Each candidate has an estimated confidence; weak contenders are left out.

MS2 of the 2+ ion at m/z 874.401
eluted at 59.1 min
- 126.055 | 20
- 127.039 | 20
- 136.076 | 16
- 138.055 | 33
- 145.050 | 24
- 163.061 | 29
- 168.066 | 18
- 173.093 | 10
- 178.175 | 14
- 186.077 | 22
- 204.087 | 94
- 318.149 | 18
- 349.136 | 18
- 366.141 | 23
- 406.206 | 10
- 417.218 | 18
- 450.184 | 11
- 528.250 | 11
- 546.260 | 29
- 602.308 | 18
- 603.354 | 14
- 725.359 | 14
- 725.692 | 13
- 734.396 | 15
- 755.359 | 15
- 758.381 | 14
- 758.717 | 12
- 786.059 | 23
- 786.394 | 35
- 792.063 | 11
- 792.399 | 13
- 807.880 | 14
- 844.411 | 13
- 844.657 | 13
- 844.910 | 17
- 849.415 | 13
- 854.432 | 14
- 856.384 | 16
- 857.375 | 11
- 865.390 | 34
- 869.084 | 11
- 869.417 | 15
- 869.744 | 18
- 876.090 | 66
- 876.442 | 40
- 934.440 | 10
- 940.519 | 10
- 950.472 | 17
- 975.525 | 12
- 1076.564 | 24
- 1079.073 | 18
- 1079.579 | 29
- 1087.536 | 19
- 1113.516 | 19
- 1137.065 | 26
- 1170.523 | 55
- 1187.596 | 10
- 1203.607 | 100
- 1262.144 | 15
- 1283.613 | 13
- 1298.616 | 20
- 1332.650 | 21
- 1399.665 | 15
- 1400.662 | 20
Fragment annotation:
m/z 349.136: y3
m/z 450.184: y4
m/z 603.354: b5
m/z 734.396: b6
m/z 950.472: b8
m/z 1298.616: b11
m/z 1399.665: b12
m/z 807.880: b14(2+)
m/z 755.359: b13-H2O(2+)
m/z 865.390: prec-H2O(2+)
m/z 136.076: imm. Y
m/z 1400.662: b12 iso1
Best match: KFVEVMSEYNATQSD
How sure: fairly confident
PTMs: none
Matched intensity: 15%
Bonds covered: 6 of 14
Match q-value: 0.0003

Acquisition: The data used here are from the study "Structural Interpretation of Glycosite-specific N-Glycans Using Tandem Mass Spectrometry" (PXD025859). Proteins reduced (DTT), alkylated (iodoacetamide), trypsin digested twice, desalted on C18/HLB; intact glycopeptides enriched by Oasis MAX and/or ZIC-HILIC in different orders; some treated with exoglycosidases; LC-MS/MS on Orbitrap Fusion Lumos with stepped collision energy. Sample details: organism: Mus musculus; material: brain; treatment: sialidase. Proteins were cut into peptides with trypsin. The peptide ions were fragmented by HCD; the mass spectrometer was Orbitrap Fusion Lumos.